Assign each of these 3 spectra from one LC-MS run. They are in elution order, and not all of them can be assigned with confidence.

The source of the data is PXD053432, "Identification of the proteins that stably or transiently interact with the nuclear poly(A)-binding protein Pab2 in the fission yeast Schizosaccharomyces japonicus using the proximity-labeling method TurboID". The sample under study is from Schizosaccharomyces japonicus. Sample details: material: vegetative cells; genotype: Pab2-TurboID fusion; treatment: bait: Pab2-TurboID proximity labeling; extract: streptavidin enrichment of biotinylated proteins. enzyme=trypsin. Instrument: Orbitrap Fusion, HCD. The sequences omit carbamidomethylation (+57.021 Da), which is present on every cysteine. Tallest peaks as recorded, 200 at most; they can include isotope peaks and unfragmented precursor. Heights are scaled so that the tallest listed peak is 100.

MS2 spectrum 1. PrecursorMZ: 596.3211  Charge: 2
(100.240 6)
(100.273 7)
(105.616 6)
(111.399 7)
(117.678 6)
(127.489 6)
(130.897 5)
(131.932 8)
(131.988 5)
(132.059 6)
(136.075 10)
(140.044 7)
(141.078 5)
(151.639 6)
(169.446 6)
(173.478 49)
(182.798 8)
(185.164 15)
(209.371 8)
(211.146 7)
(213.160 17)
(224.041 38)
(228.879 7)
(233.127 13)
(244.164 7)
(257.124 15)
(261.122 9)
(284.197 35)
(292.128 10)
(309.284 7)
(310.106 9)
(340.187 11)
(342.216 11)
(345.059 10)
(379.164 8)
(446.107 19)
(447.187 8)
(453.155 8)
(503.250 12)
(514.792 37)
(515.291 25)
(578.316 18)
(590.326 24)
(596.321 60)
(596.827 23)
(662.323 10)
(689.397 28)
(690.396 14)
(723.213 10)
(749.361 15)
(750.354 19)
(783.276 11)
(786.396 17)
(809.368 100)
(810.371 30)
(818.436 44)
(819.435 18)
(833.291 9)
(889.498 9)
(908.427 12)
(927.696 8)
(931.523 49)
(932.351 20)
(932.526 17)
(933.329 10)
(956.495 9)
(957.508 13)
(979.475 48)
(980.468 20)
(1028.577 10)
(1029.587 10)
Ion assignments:
Imm-Y	136.075
a2+	233.127
b2+	261.122
PLE internal	340.187
b4+	503.250
y9++	514.792
y9++ M+1	515.291
y5+	590.326
precursor++	596.321
precursor++ M+1	596.827
y6+	689.397
y6+ M+1	690.396
y7+	818.436
y7+ M+1	819.435
y8+	931.523
y8+ M+1	932.526
y9+	1028.577
y9+ M+1	1029.587
Putative peptide: YPLEVTNSIR
Probability: 85%

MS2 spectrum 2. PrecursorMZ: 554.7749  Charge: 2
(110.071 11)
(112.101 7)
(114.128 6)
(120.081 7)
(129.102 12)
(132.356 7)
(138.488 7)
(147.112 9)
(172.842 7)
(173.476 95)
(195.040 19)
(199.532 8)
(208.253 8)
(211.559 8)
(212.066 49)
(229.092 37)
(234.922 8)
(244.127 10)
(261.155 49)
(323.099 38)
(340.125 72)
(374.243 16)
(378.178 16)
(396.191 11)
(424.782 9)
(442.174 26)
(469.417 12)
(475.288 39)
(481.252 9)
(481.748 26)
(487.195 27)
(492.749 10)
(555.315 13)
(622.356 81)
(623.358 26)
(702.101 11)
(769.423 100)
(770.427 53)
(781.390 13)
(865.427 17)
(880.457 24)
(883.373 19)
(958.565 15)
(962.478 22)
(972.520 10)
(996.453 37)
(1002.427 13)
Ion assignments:
y1-H2O+	129.102
y1+	147.112
b3-NH3+	212.066
b3+	229.092
y6+	781.390
y7+	880.457
Putative peptide: NGGVYGWDLK
Probability: 50%

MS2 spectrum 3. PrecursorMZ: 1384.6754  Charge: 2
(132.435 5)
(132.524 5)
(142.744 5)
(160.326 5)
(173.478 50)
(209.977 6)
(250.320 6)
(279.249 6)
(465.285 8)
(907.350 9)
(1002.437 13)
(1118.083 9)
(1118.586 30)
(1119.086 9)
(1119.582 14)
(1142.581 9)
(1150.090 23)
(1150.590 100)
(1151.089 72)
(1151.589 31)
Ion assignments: no assignments
Putative peptide: unidentified